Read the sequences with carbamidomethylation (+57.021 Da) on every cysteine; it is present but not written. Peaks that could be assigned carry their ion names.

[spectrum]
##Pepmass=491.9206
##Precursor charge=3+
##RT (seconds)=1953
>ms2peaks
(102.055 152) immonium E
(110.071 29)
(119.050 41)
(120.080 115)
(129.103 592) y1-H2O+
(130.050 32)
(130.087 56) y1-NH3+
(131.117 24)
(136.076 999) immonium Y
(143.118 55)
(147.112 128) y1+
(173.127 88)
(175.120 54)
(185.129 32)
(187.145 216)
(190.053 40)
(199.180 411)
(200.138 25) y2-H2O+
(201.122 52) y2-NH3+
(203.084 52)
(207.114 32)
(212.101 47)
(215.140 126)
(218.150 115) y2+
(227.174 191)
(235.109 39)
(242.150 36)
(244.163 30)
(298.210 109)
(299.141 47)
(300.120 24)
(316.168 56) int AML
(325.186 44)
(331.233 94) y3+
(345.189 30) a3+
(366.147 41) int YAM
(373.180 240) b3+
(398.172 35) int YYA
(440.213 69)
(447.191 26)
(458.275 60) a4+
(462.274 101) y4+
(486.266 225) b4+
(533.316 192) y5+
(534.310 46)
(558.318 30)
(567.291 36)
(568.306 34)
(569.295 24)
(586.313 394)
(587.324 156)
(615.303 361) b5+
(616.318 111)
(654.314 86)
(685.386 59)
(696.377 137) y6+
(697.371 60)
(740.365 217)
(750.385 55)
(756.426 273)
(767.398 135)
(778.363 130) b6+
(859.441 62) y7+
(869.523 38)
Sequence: RSEIEYYAMLAK, probability 99%
Mods: none
Precursor mass error: +4.5 ppm
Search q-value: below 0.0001
Precursor neutral mass: 1472.740 Da
Order taken from the database: R1-E3

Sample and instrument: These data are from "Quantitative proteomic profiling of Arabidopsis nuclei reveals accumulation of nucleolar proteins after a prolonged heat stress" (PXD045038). Source organism: Arabidopsis thaliana. Experimental condition: strain: Col-0; material: seedling nuclei; time: 15-day-old seedlings; medium: MS medium with 1% sucrose; extract: nuclear protein extract. The protein sample was treated with trypsin for digestion. The mass spectrometer used for acquisition was Q Exactive Plus.